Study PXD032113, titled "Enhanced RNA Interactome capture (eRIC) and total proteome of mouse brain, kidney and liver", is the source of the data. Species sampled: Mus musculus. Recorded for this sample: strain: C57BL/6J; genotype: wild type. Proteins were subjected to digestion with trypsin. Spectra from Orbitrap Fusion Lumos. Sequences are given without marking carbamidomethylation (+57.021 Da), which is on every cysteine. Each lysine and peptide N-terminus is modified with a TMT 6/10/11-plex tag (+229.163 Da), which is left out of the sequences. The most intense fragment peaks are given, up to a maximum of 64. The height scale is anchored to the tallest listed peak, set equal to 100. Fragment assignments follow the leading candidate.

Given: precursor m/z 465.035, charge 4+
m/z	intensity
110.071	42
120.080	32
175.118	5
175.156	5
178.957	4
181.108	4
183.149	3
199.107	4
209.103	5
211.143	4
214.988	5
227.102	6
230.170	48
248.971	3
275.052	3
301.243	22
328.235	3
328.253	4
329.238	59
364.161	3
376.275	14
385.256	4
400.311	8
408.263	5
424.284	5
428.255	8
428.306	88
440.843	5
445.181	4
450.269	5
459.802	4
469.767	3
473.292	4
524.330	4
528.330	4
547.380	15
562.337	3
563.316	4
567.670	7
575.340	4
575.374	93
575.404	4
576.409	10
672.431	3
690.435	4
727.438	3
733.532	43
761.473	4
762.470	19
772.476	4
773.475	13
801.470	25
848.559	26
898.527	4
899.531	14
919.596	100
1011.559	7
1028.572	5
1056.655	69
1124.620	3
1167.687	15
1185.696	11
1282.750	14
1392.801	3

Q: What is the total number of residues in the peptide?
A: The peptide is 10 residues long.

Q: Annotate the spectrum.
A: y1 +K 376.275 | y2 +K 733.532 | y3 +D 848.559 | y4 +A 919.596 | y5 +H 1056.655 | y6 +E 1185.696 | y7 +P 1282.750 | y7+++ 428.255 | b1 +V 329.238 | b2 +V 428.306 | b3 +F 575.374 | b4 +P 672.431 | b5 +E 801.470 | b6++ +H 469.767 | y6-H2O 1167.687 | a1 301.243 | a2 400.311 | a3 547.380 | a5 773.475 | internal HA-CO 181.108 | internal PE-CO 199.107 | internal HA 209.103 | internal PE 227.102 | internal PEH 364.161 | internal DK 473.292 | imm(H) 110.071 | imm(F) 120.080 | cleaved tag 230.170

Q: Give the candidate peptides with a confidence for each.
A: VVFPEHADKK
P(correct): 99%

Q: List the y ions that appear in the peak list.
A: y1, y2, y3, y4, y5, y6 and y7.